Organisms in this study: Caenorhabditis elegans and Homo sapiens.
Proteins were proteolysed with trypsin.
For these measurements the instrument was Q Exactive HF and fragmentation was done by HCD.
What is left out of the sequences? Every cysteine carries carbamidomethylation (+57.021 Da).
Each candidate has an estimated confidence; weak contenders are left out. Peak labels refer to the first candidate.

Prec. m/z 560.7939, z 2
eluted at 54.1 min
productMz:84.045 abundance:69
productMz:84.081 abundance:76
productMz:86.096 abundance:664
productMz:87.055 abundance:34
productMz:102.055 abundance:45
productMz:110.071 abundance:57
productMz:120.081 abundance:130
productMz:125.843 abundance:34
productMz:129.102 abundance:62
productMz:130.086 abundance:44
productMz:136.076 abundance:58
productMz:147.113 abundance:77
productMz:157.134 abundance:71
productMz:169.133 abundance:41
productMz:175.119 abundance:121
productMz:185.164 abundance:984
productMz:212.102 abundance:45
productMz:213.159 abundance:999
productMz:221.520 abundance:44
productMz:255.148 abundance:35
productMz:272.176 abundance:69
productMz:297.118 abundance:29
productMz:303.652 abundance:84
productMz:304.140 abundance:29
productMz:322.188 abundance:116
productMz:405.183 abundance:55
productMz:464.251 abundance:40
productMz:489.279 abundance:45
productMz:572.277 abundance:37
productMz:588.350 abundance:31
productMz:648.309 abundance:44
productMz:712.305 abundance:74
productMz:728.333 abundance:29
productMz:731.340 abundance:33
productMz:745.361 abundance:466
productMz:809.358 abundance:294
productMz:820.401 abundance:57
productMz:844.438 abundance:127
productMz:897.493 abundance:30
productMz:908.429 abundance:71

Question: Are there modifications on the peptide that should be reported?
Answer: Yes. The peptide carries the following: oxidation on M6.

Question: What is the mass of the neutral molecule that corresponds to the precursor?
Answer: 1119.573 Da [(m/z − 1.00728) × 2].

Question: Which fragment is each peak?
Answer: 213.159 is b2, 185.164 is a2, 86.096 is immonium L/I, 745.361 is y6-CH4SO, 809.358 is y6, 120.081 is immonium F, 175.119 is y1, 322.188 is y2, 712.305 is y5, 908.429 is y7, 84.045 is immonium E-H2O, 405.183 is y6²⁺, 212.102 is int(PN), 102.055 is immonium E, 648.309 is y5-CH4SO, 87.055 is immonium N

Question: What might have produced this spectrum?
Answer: VIVPNM[Oxidation]EFR
How sure: 99%

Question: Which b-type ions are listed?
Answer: b2.

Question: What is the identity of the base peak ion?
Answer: The identity of the m/z 213.159 peak is b2: the first 2 residues (VI), charge 1+.